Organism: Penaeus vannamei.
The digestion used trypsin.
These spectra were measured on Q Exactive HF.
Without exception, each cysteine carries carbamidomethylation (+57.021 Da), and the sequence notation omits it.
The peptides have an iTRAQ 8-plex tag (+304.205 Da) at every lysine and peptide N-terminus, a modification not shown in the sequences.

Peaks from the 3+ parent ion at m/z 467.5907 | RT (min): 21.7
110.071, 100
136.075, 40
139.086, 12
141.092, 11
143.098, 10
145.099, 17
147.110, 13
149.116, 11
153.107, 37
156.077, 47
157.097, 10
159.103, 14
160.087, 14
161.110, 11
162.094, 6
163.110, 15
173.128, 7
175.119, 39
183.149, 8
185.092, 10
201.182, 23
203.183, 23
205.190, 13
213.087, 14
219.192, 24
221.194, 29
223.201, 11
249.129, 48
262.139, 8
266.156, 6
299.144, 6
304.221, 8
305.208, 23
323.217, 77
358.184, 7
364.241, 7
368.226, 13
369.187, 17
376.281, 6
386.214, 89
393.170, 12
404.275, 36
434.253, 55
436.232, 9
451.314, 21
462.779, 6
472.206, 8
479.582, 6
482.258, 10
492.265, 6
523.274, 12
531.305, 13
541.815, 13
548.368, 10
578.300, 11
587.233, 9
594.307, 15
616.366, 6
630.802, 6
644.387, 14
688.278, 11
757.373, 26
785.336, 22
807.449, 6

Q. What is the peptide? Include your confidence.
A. EPIYAHPNR
Estimated confidence: near certain

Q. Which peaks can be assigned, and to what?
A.
- immonium H, 110.07
- immonium Y, 136.08
- y1, 175.12
- y4^2+, 262.14
- y3-NH3, 369.19
- y3, 386.21
- b1, 434.25
- y4, 523.27
- b2, 531.31
- y5, 594.31
- b3, 644.39
- y6, 757.37
- b4, 807.45
Likely interfering peptide: VPDPTDCHR, 3+, precursor 467.57. Ions: y3 472.21, y4 587.23, y5 688.28, y6 785.34